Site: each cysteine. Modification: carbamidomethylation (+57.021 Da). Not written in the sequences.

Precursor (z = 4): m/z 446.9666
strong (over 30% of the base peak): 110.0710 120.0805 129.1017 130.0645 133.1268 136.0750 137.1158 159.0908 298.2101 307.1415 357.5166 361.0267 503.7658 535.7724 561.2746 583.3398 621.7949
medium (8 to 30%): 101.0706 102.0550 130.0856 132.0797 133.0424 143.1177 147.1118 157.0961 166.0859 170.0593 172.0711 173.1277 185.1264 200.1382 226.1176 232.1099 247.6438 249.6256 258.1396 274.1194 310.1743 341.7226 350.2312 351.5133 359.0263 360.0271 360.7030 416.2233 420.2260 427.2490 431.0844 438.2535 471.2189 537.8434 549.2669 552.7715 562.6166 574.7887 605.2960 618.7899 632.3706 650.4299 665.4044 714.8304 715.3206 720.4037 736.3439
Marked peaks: y1 = 147.1118, y2 = 307.1415, y3 = 420.2260, y4 = 549.2669, y8^2 = 535.7724, y8^3 = 357.5166, y10^2 = 621.7949, y11^2 = 714.8304, b11^2 = 618.7899, y1-H2O = 129.1017, y1-NH3 = 130.0856, b2-NH3 = 226.1176, imm E = 102.0550, imm H = 110.0710, imm C(cam) = 133.0424, imm W = 159.0908
Best hit: KNGGWGDIRDHELCK
Confidence in the match: confident
Mods: only the fixed ones
Monoisotopic mass: 1783.8424 Da
Error: -2.9 ppm
Backbone bonds with an ion: 7 of 14
From protein: Alpha-1,6-mannosyl-glycoprotein 2-beta-N-acetylglucosaminyltransferase (MGAT2, Q10469)
Protein positions: 427-441
Neutral mass: 1783.837 Da
Order not fixed by the main ion series: K1-G4, G6-D7, I8-H11

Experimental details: Sampled organism(s): Homo sapiens. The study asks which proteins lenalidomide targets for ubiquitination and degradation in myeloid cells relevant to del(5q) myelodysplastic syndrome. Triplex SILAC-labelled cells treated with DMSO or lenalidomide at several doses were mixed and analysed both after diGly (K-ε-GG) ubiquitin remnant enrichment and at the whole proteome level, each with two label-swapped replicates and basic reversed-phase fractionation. Experimental condition: extract: whole proteome; method: triplex SILAC (light/medium/heavy), basic reversed-phase fractionation, Q Exactive; silac mix: light lenalidomide 1 uM, medium lenalidomide 10 uM, heavy DMSO; fraction: 22. The sample was digested using trypsin. Fragmentation: HCD.